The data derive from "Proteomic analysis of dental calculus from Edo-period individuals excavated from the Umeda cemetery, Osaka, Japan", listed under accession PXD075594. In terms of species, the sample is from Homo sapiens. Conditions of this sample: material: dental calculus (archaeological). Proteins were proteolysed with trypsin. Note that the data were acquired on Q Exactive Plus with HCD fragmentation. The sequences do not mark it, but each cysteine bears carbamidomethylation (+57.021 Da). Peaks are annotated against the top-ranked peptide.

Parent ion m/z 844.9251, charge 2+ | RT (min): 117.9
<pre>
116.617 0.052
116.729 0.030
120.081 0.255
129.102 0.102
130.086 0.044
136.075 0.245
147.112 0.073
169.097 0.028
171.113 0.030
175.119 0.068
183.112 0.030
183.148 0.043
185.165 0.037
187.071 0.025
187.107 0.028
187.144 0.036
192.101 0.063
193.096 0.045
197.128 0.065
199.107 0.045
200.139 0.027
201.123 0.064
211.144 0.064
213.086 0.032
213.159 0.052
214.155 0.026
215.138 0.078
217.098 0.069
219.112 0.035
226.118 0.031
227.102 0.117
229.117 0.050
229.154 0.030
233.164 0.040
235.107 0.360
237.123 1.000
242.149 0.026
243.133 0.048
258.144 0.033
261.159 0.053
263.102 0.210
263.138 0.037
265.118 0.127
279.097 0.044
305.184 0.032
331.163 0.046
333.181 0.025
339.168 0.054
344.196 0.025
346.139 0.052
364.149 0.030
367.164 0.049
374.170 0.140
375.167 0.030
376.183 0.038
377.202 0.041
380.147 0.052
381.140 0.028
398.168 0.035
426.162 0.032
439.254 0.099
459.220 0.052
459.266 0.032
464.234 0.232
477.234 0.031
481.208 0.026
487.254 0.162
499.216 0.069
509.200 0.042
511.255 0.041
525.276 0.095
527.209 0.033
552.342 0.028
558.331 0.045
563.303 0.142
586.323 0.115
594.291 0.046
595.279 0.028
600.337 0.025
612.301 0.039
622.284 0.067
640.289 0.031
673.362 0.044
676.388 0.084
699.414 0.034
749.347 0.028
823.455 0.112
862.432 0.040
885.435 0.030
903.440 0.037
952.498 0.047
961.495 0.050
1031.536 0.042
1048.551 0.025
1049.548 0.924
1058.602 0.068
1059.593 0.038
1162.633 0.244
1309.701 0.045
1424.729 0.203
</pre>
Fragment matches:
y(1) +K	147.112
y(3) +TQ(+0.98)	377.202
y(4) +S	464.234
y(5) +V	563.303
y(6) +L	676.388
y(7) +F	823.455
y(8) +E	952.498
y(9) +P	1049.548
y(9)++	525.276
y(10) +L	1162.633
y(11) +F	1309.701
y(12) +N(+0.98)	1424.729
b(2) +TY	265.118
b(3) +N(+0.98)	380.147
b(4) +F	527.209
y(1)-H2O	129.102
y(1)-NH3	130.086
y(2)-H2O	258.144
y(9)-H2O	1031.536
b(4)-H2O	509.200
b(5)-H2O	622.284
a(2)	237.123
a(4)	499.216
internal-VS-H2O	169.097
internal-LP-CO	183.148
internal-LV-CO	185.165
internal-VS	187.107
internal-PE-CO	199.107
internal-LP	211.144
internal-LV	213.159
internal-PE	227.102
internal-FL-CO	233.164
internal-N(+0.98)F-CO	235.107
internal-FL	261.159
internal-N(+0.98)F	263.102
internal-YN(+0.98)	279.097
internal-PEF	374.170
internal-N(+0.98)FL	376.183
internal-YN(+0.98)F	426.162
internal-FLPE	487.254
internal-PEFLV	586.323
imm F	120.081
imm Y	136.075
Rank 1: TYN(+0.98)FLPEFLVSTQ(+0.98)K
Estimated confidence: confident, 99%
Alternatives: none close
PTMs: deamidation on N3 and deamidation on Q13
Elemental formula: C80H117N15O25
Mass error: +0.7 ppm
Matched intensity: 72%
Bond coverage: 11 of 13
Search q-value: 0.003
Species: Homo sapiens
Neutral mass: 1687.836 Da